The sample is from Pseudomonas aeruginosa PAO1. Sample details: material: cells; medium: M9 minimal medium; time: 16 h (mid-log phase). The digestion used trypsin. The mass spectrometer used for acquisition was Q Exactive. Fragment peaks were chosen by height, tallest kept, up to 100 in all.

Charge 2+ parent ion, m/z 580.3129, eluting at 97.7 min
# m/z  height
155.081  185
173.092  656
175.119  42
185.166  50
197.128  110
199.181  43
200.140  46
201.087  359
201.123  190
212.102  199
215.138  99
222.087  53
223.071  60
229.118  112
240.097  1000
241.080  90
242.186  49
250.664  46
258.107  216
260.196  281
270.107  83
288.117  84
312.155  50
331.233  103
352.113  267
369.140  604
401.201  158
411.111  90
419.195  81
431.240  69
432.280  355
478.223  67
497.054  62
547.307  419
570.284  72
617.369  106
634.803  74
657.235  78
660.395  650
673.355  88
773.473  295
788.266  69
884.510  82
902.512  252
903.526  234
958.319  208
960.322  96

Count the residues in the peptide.
10 residues.

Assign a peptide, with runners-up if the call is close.
EQEILDTALK - almost certain

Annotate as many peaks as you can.
| m/z | ion |
|---|---|
| 260.196 | y2 |
| 331.233 | y3 |
| 432.280 | y4 |
| 547.307 | y5 |
| 660.395 | y6 |
| 773.473 | y7 |
| 902.512 | y8 |
| 258.107 | b2 |
| 242.186 | y2-H2O |
| 884.510 | y8-H2O |
| 240.097 | b2-H2O |
| 241.080 | b2-NH3 |
| 369.140 | b3-H2O |
| 155.081 | internal TA-H2O |
| 173.092 | internal TA |
| 201.123 | internal LD-CO |
| 229.118 | internal LD |
| 270.107 | internal DTA-H2O |
| 288.117 | internal DTA |
| 401.201 | internal LDTA |